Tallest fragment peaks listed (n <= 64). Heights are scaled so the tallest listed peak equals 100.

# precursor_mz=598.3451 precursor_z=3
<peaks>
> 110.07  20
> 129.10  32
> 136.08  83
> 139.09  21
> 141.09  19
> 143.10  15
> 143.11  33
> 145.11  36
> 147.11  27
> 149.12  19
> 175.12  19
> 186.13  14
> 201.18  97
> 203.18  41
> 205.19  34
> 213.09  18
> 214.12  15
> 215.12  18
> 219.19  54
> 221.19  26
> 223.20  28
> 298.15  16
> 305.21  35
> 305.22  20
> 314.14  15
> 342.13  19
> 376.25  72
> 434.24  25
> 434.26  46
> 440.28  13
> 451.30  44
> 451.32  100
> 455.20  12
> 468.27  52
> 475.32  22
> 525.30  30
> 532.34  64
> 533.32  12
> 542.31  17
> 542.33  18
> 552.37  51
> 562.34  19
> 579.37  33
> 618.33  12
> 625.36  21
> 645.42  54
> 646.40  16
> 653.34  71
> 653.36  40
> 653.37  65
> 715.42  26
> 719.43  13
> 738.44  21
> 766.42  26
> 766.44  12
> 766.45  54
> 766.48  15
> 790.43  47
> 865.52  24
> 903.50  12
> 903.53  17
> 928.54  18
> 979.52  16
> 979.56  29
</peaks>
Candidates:
1. [+304.2054]-YGQLVNVYTK[+304.2054] 0.90
PTMs: an iTRAQ 8-plex tag on the N-terminus and an iTRAQ 8-plex tag on K10 | Chemical formula: C69[13C]14H133N19[15N]2O22 | Calculated monoisotopic mass: 1792.0344 Da | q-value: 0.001 | Protein: Huntingtin interacting protein 1 related (HIP1R, A0ABI7YNX3) | Position in protein: 126-135 | Taxon: Felis catus
Explained peaks: immonium Y = 136.08 | a1 = 440.28 | y1 = 451.32 | b1 = 468.27 | b2 = 525.30 | y2 = 552.37 | y7-NH3 2+ = 562.34 | a3 = 625.36 | b3 = 653.36 | y3 = 715.42 | b4 = 766.44 | b5 = 865.52 | y5 = 928.54 | b6 = 979.56

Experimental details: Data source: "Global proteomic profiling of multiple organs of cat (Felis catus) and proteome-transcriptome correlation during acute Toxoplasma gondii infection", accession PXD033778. The sample derives from Felis catus. Experimental condition: time: 7 days post-infection. Proteins were subjected to digestion with trypsin. MS instrument: TripleTOF 5600.